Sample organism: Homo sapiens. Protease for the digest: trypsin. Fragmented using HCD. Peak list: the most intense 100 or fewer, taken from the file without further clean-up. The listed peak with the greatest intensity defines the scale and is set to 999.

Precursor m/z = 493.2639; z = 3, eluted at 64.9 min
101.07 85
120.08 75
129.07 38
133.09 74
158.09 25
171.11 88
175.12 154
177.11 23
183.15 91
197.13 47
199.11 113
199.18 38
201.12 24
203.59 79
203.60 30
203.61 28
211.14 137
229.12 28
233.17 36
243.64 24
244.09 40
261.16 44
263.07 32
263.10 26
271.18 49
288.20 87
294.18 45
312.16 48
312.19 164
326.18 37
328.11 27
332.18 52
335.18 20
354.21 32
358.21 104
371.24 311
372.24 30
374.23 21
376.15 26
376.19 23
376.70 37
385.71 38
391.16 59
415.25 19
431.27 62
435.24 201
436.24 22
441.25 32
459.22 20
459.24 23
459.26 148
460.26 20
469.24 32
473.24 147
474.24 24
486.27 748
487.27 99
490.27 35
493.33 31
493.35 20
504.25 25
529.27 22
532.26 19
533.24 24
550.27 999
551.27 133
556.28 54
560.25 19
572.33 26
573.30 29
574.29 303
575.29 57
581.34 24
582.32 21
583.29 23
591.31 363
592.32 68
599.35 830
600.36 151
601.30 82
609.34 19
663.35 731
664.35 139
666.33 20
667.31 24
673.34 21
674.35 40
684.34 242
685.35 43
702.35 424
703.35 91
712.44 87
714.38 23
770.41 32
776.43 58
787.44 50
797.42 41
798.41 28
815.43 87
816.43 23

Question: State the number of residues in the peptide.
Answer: Residues: 12.

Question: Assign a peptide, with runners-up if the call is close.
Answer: TPLFDQIIDM(ox)LR
Confidence in the match: 0.99

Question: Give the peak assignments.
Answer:
175.12	y1
288.20	y2
435.24	y3
550.27	y4
663.35	y5
332.18	y5++
776.43	y6
199.11	b2
312.19	b3
459.26	b4
574.29	b5
702.35	b6
815.43	b7
158.09	y1-NH3
271.18	y2-NH3
371.24	y3-CH4SO
486.27	y4-CH4SO
532.26	y4-H2O
533.24	y4-NH3
599.35	y5-CH4SO
712.44	y6-CH4SO
294.18	b3-H2O
441.25	b4-H2O
556.28	b5-H2O
684.34	b6-H2O
797.42	b7-H2O
798.41	b7-NH3
171.11	a2
431.27	a4
674.35	a6
787.44	a7
183.15	internal PL-CO
201.12	internal ID-CO
211.14	internal PL
229.12	internal ID
233.17	internal LF-CO
244.09	internal DQ
261.16	internal LF
263.07	internal DM(ox)
263.10	internal FD
358.21	internal PLF
376.15	internal IDM(ox)
376.19	internal LFD
391.16	internal FDQ
473.24	internal PLFD
504.25	internal LFDQ
601.30	internal PLFDQ
714.38	internal PLFDQI
101.07	imm(Q)
120.08	imm(F)
372.24	y3-CH4SO M+1
436.24	y3 M+1
460.26	b4 M+1
474.24	internal PLFD M+1
487.27	y4-CH4SO M+1
551.27	y4 M+1
575.29	b5 M+1
600.36	y5-CH4SO M+1
664.35	y5 M+1
685.35	b6-H2O M+1
703.35	b6 M+1
816.43	b7 M+1

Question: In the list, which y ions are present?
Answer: y1, y2, y3, y4, y5 and y6.